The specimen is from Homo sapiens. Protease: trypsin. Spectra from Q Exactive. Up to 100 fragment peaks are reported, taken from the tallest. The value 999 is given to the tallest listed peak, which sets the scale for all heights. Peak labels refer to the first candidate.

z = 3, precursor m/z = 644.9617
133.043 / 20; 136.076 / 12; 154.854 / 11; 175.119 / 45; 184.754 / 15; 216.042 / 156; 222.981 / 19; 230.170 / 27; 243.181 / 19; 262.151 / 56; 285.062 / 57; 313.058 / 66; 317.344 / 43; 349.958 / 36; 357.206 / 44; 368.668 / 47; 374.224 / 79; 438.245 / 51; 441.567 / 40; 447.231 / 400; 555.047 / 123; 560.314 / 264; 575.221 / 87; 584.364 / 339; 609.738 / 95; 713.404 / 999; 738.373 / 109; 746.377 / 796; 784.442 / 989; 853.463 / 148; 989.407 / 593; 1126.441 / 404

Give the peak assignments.
y(1) 175.119, y(2) 262.151, y(4) 447.231, y(5) 560.314, y(7) 746.377, y(8) 989.407, y(9)^2+ 575.221, b(2) 374.224, b(4) 584.364, b(5) 713.404, b(6) 784.442, immonium C(cam) 133.043, immonium Y 136.076, immonium Y(ph) 216.042, intact tag 230.170

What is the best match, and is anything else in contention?
(tmt)-SGPLEAC(cam)Y(ph)GELGQSR
Match probability: 0.99

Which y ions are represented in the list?
y1, y2, y4, y5, y7, y8 and y9.

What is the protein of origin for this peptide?
Myotubularin-related protein 10 (MTMR10, Q9NXD2), residues 701 to 715.

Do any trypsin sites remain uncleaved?
The peptide contains none.